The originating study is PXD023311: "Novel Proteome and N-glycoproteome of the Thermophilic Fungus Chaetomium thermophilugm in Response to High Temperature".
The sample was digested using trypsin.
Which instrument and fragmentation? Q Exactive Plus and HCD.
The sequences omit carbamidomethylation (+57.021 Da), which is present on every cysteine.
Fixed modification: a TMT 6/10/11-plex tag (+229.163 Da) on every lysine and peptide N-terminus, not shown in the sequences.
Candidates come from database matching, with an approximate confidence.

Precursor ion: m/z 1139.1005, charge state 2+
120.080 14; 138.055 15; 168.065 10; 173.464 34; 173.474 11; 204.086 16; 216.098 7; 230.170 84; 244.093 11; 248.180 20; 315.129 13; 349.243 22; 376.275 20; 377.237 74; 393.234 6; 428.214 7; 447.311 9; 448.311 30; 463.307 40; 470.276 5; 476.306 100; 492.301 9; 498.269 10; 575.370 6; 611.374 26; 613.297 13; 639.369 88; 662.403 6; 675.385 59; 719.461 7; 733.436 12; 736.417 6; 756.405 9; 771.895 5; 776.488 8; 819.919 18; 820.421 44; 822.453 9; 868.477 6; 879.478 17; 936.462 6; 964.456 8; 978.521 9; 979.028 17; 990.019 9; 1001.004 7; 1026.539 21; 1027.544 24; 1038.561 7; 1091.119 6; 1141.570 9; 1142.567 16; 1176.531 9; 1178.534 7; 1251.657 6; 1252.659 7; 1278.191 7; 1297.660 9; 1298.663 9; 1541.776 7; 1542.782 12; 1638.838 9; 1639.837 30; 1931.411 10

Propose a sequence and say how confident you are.
FVYPPFGVDFGFPDKS
Certainty: 99%
Next best: none found

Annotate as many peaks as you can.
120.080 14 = F immonium; 138.055 15 = ?; 168.065 10 = ?; 173.464 34 = ?; 173.474 11 = ?; 204.086 16 = ?; 216.098 7 = ?; 230.170 84 = intact tag; 244.093 11 = ?; 248.180 20 = ?; 315.129 13 = ?; 349.243 22 = a1; 376.275 20 = ?; 377.237 74 = b1; 393.234 6 = ?; 428.214 7 = ?; 447.311 9 = ?; 448.311 30 = a2; 463.307 40 = y2; 470.276 5 = ?; 476.306 100 = b2; 492.301 9 = ?; 498.269 10 = int PPFGV; 575.370 6 = ?; 611.374 26 = a3; 613.297 13 = int PPFGVD; 639.369 88 = b3; 662.403 6 = ?; 675.385 59 = y4; 719.461 7 = ?; 733.436 12 = ?; 736.417 6 = b4; 756.405 9 = ?; 771.895 5 = ?; 776.488 8 = ?; 819.919 18 = y13^2; 820.421 44 = ?; 822.453 9 = y5; 868.477 6 = ?; 879.478 17 = y6; 936.462 6 = ?; 964.456 8 = ?; 978.521 9 = ?; 979.028 17 = ?; 990.019 9 = ?; 1001.004 7 = ?; 1026.539 21 = y7; 1027.544 24 = y7 isotope; 1038.561 7 = ?; 1091.119 6 = ?; 1141.570 9 = y8; 1142.567 16 = ?; 1176.531 9 = ?; 1178.534 7 = ?; 1251.657 6 = b9; 1252.659 7 = b9 isotope; 1278.191 7 = ?; 1297.660 9 = y10; 1298.663 9 = y10 isotope; 1541.776 7 = y12; 1542.782 12 = y12 isotope; 1638.838 9 = y13; 1639.837 30 = ?; 1931.411 10 = ?

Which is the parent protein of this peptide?
Reductase-like protein (CTHT_0011490, G0S0W6, Chaetomium thermophilum), residues 295 to 310.